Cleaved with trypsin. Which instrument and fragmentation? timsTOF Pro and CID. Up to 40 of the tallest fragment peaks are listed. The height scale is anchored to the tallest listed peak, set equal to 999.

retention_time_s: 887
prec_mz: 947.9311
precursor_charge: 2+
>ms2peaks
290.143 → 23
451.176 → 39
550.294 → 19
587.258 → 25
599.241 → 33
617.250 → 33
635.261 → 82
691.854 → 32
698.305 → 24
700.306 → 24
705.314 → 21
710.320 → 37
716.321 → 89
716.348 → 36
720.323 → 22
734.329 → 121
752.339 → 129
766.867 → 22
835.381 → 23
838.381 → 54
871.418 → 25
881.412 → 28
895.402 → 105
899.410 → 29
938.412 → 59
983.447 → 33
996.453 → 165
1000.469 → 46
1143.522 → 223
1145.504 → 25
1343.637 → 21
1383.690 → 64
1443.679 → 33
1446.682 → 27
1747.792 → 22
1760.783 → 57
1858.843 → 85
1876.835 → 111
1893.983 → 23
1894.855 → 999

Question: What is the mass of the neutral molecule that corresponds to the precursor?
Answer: The calculation (m/z − 1.00728) × 2 returns 1893.848 Da.

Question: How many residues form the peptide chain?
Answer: 16 residues long.

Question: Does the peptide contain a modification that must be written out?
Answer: Yes, namely carbamidomethylation on C12.

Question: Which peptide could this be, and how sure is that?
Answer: FSESTTVFTGQC(+57.02)FIDR 99%

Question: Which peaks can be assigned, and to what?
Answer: 290.143: y2, 550.294: y4, 710.320: y5, 838.381: y6, 895.402: y7, 996.453: y8, 1143.522: y9, 1343.637: y11, 1747.792: y15, 451.176: b4, 752.339: b7, 899.410: b8, 1000.469: b9, 635.261: b6-18, 734.329: b7-18, 881.412: b8-18, 871.418: a8, 1894.855: parent

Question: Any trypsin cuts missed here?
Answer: No.

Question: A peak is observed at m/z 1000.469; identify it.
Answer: That peak, m/z 1000.469, is b9: the first 9 residues (FSESTTVFT), charge 1+.

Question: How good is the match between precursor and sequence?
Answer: The m/z calculates to 947.9356, so the error is -4.8 ppm.

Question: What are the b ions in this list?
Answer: b4, b7, b8 and b9.